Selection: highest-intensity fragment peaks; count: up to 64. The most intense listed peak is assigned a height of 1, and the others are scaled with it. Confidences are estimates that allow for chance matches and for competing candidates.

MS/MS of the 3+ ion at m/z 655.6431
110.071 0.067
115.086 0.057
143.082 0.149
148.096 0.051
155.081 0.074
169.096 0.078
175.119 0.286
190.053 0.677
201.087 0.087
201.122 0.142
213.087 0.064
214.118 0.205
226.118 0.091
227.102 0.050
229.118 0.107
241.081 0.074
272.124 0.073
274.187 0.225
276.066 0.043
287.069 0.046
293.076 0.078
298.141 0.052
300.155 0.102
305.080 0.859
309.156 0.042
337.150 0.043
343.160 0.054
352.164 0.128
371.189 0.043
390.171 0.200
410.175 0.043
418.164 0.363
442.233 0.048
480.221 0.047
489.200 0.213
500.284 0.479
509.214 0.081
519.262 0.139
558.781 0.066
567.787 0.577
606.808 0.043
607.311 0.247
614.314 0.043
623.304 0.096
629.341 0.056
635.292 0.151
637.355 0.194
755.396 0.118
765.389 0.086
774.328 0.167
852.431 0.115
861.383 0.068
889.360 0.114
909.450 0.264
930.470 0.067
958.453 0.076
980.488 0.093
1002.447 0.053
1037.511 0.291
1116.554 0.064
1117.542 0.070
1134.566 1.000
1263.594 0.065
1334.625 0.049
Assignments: {"imm(H)": 110.07, "int AA-CO": 115.09, "int AA": 143.08, "int PG": 155.08, "y1": 175.12, "b1": 190.05, "int AE": 201.09, "int DL-CO": 201.12, "int AAA": 214.12, "int PGA": 226.12, "int EP": 227.10, "int DL": 229.12, "b2-CH4SO": 241.08, "int AAE": 272.12, "y2": 274.19, "b2-H2O": 287.07, "int AEP": 298.14, "int DLA": 300.16, "b2": 305.08, "int AAAE": 343.16, "int DLAA": 371.19, "a3": 390.17, "int GSQH": 410.18, "b3": 418.16, "b4": 489.20, "y4": 500.28, "y10^2": 519.26, "y11-H2O^2": 558.78, "y11^2": 567.79, "y12-H2O^2": 623.30, "y7": 852.43, "y8": 909.45, "y9": 980.49, "y10": 1037.51, "y11-H2O": 1116.55, "y11-NH3": 1117.54, "y11": 1134.57, "y12": 1263.59}
Putative IDs:
1) [Acetyl]-M[Oxidation]DLAAAAEPGAGSQHPEVR	99%
PTMs: acetylation on the N-terminus and oxidation on M1; Formula: C81H129N25O30S; Theoretical neutral mass: 1963.9058 Da; Intensity explained: 77%; Source protein: DNA replication licensing factor MCM6 (Mcm6, P97311); Position in protein: 1-19; Taxon: Mus musculus; Measured neutral mass: 1963.907 Da; Order not shown by the fragments: S13-H15, P16-E17

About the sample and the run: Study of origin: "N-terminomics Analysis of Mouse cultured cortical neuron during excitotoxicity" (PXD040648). The sample derives from Mus musculus. The sample: strain: C57BL/6; material: primary cortical neurons (embryonic, 7 days in vitro); medium: neurobasal medium with B27; extract: N-terminal peptide enrichment (TAILS); fraction: fraction 1. Proteolytic enzyme: trypsin. Instrument = LTQ Orbitrap; fragmentation = HCD.